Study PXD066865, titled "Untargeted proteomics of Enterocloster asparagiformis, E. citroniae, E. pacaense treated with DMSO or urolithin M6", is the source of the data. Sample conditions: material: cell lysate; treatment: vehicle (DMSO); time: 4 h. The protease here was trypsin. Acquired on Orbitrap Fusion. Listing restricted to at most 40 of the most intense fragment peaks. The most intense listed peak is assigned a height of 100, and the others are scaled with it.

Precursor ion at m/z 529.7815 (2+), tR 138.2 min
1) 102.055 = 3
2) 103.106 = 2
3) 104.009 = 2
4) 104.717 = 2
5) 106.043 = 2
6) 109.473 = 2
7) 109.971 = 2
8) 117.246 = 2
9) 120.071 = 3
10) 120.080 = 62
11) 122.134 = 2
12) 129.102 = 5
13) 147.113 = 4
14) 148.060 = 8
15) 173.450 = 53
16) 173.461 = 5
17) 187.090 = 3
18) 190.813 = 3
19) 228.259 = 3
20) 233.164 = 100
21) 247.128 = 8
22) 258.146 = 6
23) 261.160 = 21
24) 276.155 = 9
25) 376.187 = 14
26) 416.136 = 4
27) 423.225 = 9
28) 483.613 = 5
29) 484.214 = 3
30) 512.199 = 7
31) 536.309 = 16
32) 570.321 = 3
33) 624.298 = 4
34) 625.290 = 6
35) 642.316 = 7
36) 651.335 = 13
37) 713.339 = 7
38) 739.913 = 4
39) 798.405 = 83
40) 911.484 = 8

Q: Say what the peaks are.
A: imm E 102.055 | imm F 120.080 | y1-18 129.102 | y1 147.113 | a2 233.164 | y2-18 258.146 | b2 261.160 | y2 276.155 | int. IFD 376.187 | y3 423.225 | y4 536.309 | y5 651.335 | y6 798.405 | y7 911.484

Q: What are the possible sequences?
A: FIFDLFEK (prob. 0.99)